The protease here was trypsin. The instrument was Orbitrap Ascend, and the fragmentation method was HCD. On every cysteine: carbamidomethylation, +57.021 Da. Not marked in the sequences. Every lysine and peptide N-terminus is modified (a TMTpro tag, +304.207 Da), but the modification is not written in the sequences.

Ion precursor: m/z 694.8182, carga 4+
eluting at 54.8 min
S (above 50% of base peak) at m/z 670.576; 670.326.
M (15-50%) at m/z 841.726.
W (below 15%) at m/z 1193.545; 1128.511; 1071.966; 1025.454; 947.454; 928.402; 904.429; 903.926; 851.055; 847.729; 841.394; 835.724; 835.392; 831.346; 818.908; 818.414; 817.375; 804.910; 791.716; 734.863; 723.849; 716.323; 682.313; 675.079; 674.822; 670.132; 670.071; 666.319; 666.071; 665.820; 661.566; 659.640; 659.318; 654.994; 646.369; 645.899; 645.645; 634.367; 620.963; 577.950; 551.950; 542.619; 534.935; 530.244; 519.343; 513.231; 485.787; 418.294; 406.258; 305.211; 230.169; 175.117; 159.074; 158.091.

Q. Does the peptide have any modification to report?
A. Yes, list phosphorylation on S4.

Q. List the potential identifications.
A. TLDS(+79.97)DEERPRPAPPDWSHMR (confident, 99%)

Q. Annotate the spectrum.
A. 158.091 -> y(1)-NH3; 175.117 -> y(1); 305.211 -> cleaved tag; 406.258 -> b(1); 513.231 -> y(8) 2+; 519.343 -> b(2); 530.244 -> y(4); 534.935 -> y(13) 3+; 577.950 -> y(14) 3+; 620.963 -> y(15) 3+; 634.367 -> b(3); 666.319 -> y(11)-H2O 2+; 670.326 -> precursor-H3PO4 4+; 670.576 -> precursor-H3PO4 4+ 13C; 716.323 -> y(5); 723.849 -> y(12) 2+; 818.414 -> b(5)-H3PO4; 831.346 -> y(6); 928.402 -> y(7); 947.454 -> b(6)-H3PO4; 1025.454 -> y(8); 1193.545 -> y(10)